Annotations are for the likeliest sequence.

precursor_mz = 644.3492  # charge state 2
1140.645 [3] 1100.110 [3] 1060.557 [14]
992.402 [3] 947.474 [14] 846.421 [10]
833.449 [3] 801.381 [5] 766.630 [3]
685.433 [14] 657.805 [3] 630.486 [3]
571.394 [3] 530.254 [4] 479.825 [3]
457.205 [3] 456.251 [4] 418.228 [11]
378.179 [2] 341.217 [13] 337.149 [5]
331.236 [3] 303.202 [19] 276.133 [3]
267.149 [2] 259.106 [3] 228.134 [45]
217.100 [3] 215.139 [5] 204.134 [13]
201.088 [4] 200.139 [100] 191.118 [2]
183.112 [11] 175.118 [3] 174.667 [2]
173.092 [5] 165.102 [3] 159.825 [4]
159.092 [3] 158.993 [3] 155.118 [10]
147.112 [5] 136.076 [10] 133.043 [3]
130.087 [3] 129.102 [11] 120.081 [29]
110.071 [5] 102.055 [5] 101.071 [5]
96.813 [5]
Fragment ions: 147.11 = y_1; 418.23 = y_3; 846.42 = y_7; 947.47 = y_8; 1060.56 = y_9; 228.13 = b_2; 341.22 = b_3; 129.10 = y_1-H2O; 130.09 = y_1-NH3; 200.14 = a_2; 215.14 = int(LT)
Putative peptide: NILTSNNID[+57.0215]VK
Match confidence: less likely, 20%
Lower-ranked matches: NILTSNNIDVK[+57.0215] (less likely, 5%); none of these (more likely than not, 75%)
Too few site-determining ions to place the modification firmly.

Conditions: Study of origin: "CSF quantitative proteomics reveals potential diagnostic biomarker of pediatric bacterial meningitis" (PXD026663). Biological source: Homo sapiens. Recorded for this sample: material: cerebrospinal fluid. Proteins were cut into peptides with trypsin. Data acquired on Q Exactive. Note that fragments of known charge are reported as if singly charged.